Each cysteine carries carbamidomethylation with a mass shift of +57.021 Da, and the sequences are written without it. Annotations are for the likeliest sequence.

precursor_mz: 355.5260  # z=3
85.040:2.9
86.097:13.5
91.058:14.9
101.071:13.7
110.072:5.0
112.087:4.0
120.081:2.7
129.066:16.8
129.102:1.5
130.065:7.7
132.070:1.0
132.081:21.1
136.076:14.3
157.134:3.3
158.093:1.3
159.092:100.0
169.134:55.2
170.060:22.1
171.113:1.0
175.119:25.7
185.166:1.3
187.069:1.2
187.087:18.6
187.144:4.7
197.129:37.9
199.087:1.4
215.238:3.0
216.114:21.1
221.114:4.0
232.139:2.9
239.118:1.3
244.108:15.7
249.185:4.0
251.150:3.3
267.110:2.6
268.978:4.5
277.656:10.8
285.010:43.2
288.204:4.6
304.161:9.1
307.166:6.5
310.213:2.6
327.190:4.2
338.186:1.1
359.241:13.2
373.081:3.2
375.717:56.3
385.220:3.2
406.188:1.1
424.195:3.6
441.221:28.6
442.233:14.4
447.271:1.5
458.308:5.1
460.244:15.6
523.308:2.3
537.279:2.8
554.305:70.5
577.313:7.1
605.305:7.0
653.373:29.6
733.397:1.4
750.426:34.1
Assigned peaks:
immonium L/I: 86.097
a2: 101.071
immonium H: 110.072
immonium R-NH3: 112.087
b2: 129.066
y1-NH3: 158.093
immonium W: 159.092
internal PV-CO: 169.134
y1: 175.119
internal PV: 197.129
internal GW-CO: 216.114
y3(2+): 221.114
internal GW: 244.108
internal IH: 251.150
internal HE: 267.110
y4(2+): 277.656
y2: 304.161
internal PVI: 310.213
y5(2+): 327.190
y6(2+): 375.717
y3-NH3: 424.195
y3: 441.221
internal PVIH: 447.271
y7-NH3(2+): 460.244
y4-NH3: 537.279
y4: 554.305
y5: 653.373
y6-NH3: 733.397
y6: 750.426
ID: AGWPVIHER 0.99
Mods: none; Monoisotopic mass: 1063.5563 Da; Matched intensity: 70%; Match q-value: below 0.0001; Precursor neutral mass: 1063.556 Da; Order not shown by the fragments: A1-G2
Apparently also in the isolation window: RLDGYVALR, charge 3, m/z 354.87; its peaks: y2 288.204, y3 359.241, b3 385.220, y4 458.308, b5 605.305

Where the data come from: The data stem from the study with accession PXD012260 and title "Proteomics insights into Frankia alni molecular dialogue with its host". Organism of origin: Frankia alni ACN14a. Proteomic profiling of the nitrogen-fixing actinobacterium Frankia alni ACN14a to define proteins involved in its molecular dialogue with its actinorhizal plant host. The sample: strain: ACN14a. Enzyme used for proteolysis: trypsin. The instrument used was Q Exactive.